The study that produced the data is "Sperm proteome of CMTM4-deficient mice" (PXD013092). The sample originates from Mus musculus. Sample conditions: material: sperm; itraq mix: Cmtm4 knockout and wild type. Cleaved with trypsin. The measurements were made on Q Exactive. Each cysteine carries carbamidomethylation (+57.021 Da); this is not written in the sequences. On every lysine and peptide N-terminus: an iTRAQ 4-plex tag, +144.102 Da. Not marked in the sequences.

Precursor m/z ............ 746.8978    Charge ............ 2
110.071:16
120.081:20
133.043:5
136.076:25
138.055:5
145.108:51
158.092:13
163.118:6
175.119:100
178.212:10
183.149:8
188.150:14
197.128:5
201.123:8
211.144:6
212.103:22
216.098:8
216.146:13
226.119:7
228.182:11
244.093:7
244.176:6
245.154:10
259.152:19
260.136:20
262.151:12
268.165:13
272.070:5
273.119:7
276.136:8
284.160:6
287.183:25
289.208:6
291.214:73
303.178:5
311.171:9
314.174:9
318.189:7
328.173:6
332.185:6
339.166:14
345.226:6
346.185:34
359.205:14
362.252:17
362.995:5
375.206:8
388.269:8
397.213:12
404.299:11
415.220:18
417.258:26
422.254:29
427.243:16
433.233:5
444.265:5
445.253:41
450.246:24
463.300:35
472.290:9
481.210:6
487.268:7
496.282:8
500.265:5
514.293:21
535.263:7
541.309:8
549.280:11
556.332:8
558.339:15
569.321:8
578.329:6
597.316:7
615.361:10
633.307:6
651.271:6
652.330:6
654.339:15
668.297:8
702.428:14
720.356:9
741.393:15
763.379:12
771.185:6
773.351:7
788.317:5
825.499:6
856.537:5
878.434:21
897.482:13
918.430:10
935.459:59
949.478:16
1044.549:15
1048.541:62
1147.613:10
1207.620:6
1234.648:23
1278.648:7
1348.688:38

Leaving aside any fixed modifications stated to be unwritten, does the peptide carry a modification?
The answer is no.

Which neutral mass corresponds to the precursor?
In daltons, 1491.781, from (m/z − 1.00728) × 2.

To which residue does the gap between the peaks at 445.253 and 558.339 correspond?
They sit 113.086 apart, and that matches leucine or isoleucine (L/I) (residue mass 113.084).

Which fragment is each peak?
136.076 [imm Y]; 145.108 [intact tag]; 158.092 [y1-17]; 175.119 [y1]; 259.152 [b1]; 268.165 [LGP internal]; 273.119 [y2-17]; 318.189 [a2]; 328.173 [b2-18]; 346.185 [b2]; 417.258 [a3]; 427.243 [b3-18]; 445.253 [b3]; 541.309 [b4-17]; 558.339 [b4]; 615.361 [b5]; 651.271 [y5-17]; 668.297 [y5]; 763.379 [y6-18]; 825.499 [b7]; 878.434 [y7]; 918.430 [y8-17]; 935.459 [y8]; 1048.541 [y9]; 1147.613 [y10]; 1234.648 [y11]

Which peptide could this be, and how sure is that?
* NSVLGPLYSQDR: 99%

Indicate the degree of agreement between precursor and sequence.
Calc. m/z 746.8974, error +0.5 ppm.

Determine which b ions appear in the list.
b1, b2, b3, b4, b5 and b7.

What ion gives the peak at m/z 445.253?
For m/z 445.253, the assignment is b3: the first 3 residues (NSV), charge 1+.